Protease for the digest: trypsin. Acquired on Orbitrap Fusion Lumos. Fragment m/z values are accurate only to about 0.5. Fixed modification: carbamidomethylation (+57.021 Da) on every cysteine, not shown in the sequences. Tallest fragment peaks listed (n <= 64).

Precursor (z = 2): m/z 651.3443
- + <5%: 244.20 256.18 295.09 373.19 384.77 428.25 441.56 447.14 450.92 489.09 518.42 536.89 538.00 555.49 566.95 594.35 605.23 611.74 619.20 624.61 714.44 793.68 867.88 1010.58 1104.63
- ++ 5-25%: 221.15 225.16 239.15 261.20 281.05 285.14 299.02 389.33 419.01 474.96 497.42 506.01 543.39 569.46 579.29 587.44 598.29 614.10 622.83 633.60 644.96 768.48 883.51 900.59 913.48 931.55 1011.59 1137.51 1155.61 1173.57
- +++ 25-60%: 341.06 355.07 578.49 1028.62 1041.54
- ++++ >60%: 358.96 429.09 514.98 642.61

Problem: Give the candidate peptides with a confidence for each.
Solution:
* GSEPGSRIEKNK | 99%

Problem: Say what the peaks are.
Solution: y2-NH3+ 244.20, b3-H2O+ 256.18, y2+ 261.20, y3+ 389.33, b5+ 428.25, y9-H2O++ 506.01, y9++ 514.98, y4+ 518.42, b11-H2O++ 569.46, b11++ 578.49, y11++ 622.83, p-H2O++ 642.61, b9+ 913.48, y8+ 931.55, y9-H2O+ 1010.58, y9-NH3+ 1011.59, y9+ 1028.62, b10+ 1041.54, b11-H2O+ 1137.51, b11+ 1155.61

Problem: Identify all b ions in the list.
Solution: b5, b9, b10 and b11.

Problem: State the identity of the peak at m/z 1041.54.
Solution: The ion observed at m/z 1041.54 is b10+. It represents the first 10 residues (GSEPGSRIEK), charge 1+.

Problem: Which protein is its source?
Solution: Serotransferrin (TF, A0A6J0T3Z2), residues 518 to 529; number of other genes with the same peptide: 1.

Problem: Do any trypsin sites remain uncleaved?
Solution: 2 altogether: after R7 and K10.